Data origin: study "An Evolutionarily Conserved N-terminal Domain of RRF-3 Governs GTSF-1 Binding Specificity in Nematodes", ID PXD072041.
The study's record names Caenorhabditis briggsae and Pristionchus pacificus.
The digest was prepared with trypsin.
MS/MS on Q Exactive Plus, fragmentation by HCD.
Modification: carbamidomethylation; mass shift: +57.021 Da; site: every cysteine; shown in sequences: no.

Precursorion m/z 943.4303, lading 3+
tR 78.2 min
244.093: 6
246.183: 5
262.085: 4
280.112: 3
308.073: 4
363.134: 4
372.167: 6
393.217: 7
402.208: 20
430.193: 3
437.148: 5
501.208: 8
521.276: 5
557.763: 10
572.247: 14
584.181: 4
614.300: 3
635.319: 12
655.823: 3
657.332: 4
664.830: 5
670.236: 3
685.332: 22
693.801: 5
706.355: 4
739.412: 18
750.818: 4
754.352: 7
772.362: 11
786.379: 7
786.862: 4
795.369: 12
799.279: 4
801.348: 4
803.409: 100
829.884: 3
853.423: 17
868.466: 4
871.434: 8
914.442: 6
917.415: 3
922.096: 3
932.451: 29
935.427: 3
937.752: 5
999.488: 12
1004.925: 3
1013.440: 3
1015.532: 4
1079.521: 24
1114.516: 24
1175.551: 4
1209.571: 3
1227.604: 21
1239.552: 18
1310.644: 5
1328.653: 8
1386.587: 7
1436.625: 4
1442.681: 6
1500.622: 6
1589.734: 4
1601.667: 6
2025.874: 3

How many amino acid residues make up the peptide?
Number of residues: 24.

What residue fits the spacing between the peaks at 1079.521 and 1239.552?
The match is cysteine (C) with carbamidomethylation: gap 160.031, residue mass 160.031.

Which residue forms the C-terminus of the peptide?
That is lysine (K).

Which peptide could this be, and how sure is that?
AYHEALSVQDITNM[+15.9949]CFEPANQM[+15.9949]VK
Est. probability: 99%

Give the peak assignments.
803.409 = y7; 932.451 = y8; 1079.521 = y9; 1114.516 = b10; 685.332 = b6; 1227.604 = b11; 402.208 = y7^2; 1239.552 = y10; 739.412 = y7-64; 853.423 = b8-18; 572.247 = b5; 999.488 = b9; 635.319 = y5; 795.369 = b14^2; 772.362 = b7; 557.763 = b10^2; 1328.653 = b12; 871.434 = b8; 501.208 = b4; 1386.587 = y11; 393.217 = y3; 786.379 = y7-17; 754.352 = b7-18; 1601.667 = y13; 1500.622 = y12; 372.167 = b3; 914.442 = y8-18; 1442.681 = b13; 244.093 = internal QD; 693.801 = y11^2; 521.276 = y4; 437.148 = internal CFE; 1310.644 = b12-18; 937.752 = precursor-17^3; 664.830 = b12^2; 246.183 = y2; 363.134 = internal TNM[+15.9949]; 657.332 = a6; 1175.551 = y10-64; 706.355 = y6; 584.181 = internal M[+15.9949]CFE; 262.085 = internal NM[+15.9949]; 1589.734 = b14; 801.348 = y13^2; 786.862 = b14-17^2; 1436.625 = y12-64; 308.073 = internal M[+15.9949]C; 750.818 = y12^2; 430.193 = internal SVQD; 2025.874 = b17; 1004.925 = b17-17^2; 614.300 = b11^2; 922.096 = precursor-64^3; 1013.440 = b17^2; 655.823 = b12-18^2

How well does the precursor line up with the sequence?
We calculate m/z 943.4278, so the error is +2.7 ppm.

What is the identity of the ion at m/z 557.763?
m/z 557.763 = b10^2; the first 10 residues (AYHEALSVQD), charge 2+.